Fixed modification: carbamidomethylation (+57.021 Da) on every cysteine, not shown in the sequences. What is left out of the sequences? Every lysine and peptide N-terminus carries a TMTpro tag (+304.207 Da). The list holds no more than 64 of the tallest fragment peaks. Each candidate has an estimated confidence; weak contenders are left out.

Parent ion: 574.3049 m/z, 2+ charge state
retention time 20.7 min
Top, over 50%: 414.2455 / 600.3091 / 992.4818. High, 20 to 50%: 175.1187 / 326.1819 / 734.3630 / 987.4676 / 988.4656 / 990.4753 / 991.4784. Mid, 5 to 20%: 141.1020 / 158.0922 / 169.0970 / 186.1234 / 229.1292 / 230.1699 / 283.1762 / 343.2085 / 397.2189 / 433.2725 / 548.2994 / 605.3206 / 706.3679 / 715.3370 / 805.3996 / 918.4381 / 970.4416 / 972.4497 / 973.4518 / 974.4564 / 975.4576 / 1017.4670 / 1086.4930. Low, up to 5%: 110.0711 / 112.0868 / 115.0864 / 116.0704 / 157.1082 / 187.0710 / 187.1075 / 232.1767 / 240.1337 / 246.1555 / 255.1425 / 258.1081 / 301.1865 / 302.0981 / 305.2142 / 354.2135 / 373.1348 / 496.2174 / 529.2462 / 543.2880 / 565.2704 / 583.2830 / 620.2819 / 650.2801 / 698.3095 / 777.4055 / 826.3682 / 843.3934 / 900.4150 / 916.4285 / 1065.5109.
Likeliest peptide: QDGEAPAR
Certainty: 99%
PTMs: only the fixed ones | Formula: C41[13C]7H79N13[15N]2O17 | Precursor mass error: -0.1 ppm | Backbone bonds with an ion: 7 of 7 | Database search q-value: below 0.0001 | Protein: Formylglycine-generating enzyme (Sumf1, Q8R0F3) | Organism: Mus musculus
Ions assigned: imm R-NH3 (112.0868), int AP-CO (141.1020), y1-H2O (157.1082), y1-NH3 (158.0922), int AP (169.0970), y1 (175.1187), int GE (187.0710), y2-NH3 (229.1292), int APA (240.1337), y2 (246.1555), int GEA (258.1081), int DGE (302.0981), intact tag (305.2142), y3-NH3 (326.1819), y3 (343.2085), int DGEA (373.1348), y4-NH3 (397.2189), y4 (414.2455), b1 (433.2725), y5 (543.2880), b2 (548.2994), y6-NH3 (583.2830), y6 (600.3091), b3 (605.3206), y7-NH3 (698.3095), a4 (706.3679), y7 (715.3370), b4 (734.3630), a5 (777.4055), b5 (805.3996)

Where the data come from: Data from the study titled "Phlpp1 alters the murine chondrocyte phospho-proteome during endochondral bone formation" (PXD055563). The sample was taken from Mus musculus. Conditions of this sample: material: chondrocytes; extract: total protein (unenriched); fraction: 06. The proteins underwent trypsin digestion. Instrument = Orbitrap Fusion Lumos.